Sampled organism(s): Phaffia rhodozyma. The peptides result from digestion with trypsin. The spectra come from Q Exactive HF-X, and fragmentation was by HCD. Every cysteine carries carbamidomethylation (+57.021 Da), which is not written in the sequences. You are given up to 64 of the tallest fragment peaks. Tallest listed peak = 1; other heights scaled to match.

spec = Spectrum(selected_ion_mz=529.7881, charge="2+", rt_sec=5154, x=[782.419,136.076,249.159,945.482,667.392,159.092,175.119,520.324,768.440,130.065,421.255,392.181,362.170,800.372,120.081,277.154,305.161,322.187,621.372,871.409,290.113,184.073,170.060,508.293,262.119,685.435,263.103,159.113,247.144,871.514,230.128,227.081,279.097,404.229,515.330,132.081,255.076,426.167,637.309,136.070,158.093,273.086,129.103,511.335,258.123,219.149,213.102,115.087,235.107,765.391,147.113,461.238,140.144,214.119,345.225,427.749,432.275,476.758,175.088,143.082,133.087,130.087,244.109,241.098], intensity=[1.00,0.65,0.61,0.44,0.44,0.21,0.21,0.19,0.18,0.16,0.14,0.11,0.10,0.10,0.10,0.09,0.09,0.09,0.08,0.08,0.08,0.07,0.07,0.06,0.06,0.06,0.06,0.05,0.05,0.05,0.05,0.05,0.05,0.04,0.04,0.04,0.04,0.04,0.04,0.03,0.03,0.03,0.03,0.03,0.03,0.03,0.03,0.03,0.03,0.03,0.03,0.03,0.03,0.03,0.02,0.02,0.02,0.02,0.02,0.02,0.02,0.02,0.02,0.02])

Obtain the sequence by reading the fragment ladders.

Taking the precursor at m/z 529.7881 with its charge of 2+, we get a neutral mass of 1057.562 Da.

For the y series, read from the C-terminus and start from water plus a proton (19.018):
y1 175.119: +156.101 = R
y2 322.187: +147.068 = F
y3 421.255: +99.068 = V
y4 520.324: +99.069 = V
y5 667.392: +147.068 = F
y6 782.419: +115.027 = D
y7 945.482: +163.063 = Y
Final y -> MH+: 113.09 = L/I

In the b series, reading runs from the N-terminus and begins at a proton (1.007):
b2 277.154: +276.147 = a gap that could be L/I + Y
b3 392.181: +115.027 = D

The sequence assigned to this spectrum is IYDFVVFR, and its computed mass is 1057.560 Da. Caveat: nothing in these steps tells L from I.

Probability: 99%
Ions assigned:
  120.081 Imm-F
  136.076 Imm-Y
  158.093 y_1-NH3
  175.119 y_1
  219.149 FV-CO internal
  235.107 DF-CO internal
  247.144 FV internal
  249.159 a_2
  263.103 DF internal
  277.154 b_2
  279.097 YD internal
  305.161 y_2-NH3
  322.187 y_2
  362.170 DFV internal
  392.181 b_3
  404.229 y_3-NH3
  421.255 y_3
  426.167 YDF internal
  461.238 DFVV internal
  520.324 y_4
  667.392 y_5
  765.391 y_6-NH3
  782.419 y_6
  945.482 y_7